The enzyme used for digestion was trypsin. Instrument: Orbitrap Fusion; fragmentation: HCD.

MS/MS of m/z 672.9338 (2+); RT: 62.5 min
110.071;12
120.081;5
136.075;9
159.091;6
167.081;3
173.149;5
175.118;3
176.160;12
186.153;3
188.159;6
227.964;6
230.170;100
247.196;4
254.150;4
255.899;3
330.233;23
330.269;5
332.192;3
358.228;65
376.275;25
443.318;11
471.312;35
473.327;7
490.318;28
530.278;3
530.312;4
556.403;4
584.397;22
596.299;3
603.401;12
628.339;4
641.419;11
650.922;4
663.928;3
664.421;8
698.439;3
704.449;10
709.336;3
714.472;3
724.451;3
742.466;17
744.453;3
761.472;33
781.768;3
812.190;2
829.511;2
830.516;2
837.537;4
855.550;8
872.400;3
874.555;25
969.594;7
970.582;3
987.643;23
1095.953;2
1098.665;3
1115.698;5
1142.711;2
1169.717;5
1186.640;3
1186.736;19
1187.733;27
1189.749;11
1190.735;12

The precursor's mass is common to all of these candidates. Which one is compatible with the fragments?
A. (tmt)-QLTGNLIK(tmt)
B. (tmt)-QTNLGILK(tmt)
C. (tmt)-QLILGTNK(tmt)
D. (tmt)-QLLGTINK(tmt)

(tmt)-QLLGTINK(tmt) (D).

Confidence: 99%
Fragment ions:
  376.275 y1
  490.318 y2
  603.401 y3
  704.449 y4
  761.472 y5
  874.555 y6
  987.643 y7
  358.228 b1
  471.312 b2
  584.397 b3
  641.419 b4
  742.466 b5
  855.550 b6
  969.594 b7
  724.451 b5-H2O
  837.537 b6-H2O
  330.233 a1
  443.318 a2
  556.403 a3
  714.472 a5
  663.928 precursor-H2O^2
  664.421 precursor-NH3^2
  230.170 whole tag